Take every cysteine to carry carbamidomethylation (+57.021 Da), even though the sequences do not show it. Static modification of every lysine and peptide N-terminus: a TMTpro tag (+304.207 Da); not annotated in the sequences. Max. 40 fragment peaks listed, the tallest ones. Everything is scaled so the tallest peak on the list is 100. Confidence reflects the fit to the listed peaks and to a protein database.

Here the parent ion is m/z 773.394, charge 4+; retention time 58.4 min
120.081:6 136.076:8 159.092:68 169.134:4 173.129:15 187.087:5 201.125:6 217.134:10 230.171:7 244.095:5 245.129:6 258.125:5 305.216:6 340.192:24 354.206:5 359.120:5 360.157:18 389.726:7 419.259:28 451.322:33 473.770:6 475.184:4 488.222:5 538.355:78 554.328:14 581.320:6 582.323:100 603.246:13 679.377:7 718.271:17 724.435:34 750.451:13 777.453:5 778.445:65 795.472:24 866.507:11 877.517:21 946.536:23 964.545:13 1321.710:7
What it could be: {"NYPVVSIEDPFDQDDWAAWSK": "99%"}
Molecular formula: C130[13C]14H206N28[15N]4O43
Calculated mass: 3089.5268 Da
Explained intensity: 92%
Cleavages seen: 12 of 20
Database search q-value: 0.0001
Observed mass: 3089.547 Da
Residues whose order the peaks leave open: I7-D9, P10-W16
Assigned peaks: b2 (582.323), y2 (538.355), imm W (159.092), b4 (778.445), y3 (724.435), y1 (451.322), b1 (419.259), y4 (795.472), b6-H2O (946.536), b5 (877.517), internal-DPF (360.157), internal-PFDQDD (718.271), internal-SI-CO (173.129), a2 (554.328), internal-PFDQD (603.246), b6 (964.545), a4 (750.451), y5 (866.507), internal-PF-CO (217.134), imm Y (136.076), y4-NH3^2+ (389.726), b9 (1321.710), b3 (679.377), internal-PF (245.129), imm F (120.081), cleaved tag (305.216), internal-SI (201.125), internal-DQD (359.120), internal-WA (258.125), internal-DQ (244.095), y3-NH3^2+ (354.206), internal-DPFD (475.184)

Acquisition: Taxonomy: Mus musculus. Sample details: material: medial prefrontal cortex. Proteins were proteolysed with trypsin. Recorded on Orbitrap Fusion Lumos.